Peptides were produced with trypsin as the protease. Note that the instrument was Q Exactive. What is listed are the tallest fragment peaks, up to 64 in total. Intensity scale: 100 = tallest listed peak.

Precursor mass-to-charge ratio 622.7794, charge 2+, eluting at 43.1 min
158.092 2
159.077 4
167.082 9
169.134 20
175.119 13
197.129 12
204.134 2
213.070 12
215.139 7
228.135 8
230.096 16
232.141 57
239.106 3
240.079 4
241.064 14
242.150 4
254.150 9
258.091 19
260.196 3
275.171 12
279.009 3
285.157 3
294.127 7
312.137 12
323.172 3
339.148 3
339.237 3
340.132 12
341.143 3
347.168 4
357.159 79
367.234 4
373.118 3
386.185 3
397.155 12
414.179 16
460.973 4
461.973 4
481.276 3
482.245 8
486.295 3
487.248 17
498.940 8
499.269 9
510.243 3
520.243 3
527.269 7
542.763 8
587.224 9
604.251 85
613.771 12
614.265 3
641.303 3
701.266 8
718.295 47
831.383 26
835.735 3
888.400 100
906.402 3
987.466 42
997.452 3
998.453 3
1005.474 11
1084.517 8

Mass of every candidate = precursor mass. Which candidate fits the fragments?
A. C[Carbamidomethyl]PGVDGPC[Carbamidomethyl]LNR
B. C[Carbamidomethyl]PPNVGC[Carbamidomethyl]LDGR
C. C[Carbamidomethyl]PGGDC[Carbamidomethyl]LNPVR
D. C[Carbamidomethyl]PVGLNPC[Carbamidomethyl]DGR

The answer is D, C[Carbamidomethyl]PVGLNPC[Carbamidomethyl]DGR. Matches among the b and y ions: 7 for A, 7 for B, 5 for C and 15 for D.

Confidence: near certain, 99%
Peak identities: {"y1-NH3": 158.092, "int. PV-CO": 169.134, "y1": 175.119, "int. PV": 197.129, "int. LN": 228.135, "a2": 230.096, "y2": 232.141, "b2-H2O": 240.079, "int. PVG": 254.150, "b2": 258.091, "int. GLN": 285.157, "b3-H2O": 339.148, "y3": 347.168, "b3": 357.159, "int. PVGL": 367.234, "int. PC[Carbamidomethyl]D": 373.118, "a4": 386.185, "b4": 414.179, "int. PVGLN": 481.276, "a5": 499.269, "b5": 527.269, "y10^2": 542.763, "y5-NH3": 587.224, "y5": 604.251, "precursor-H2O^2": 613.771, "precursor-NH3^2": 614.265, "b6": 641.303, "y6-NH3": 701.266, "y6": 718.295, "y7": 831.383, "y8": 888.400, "y9": 987.466, "y10": 1084.517}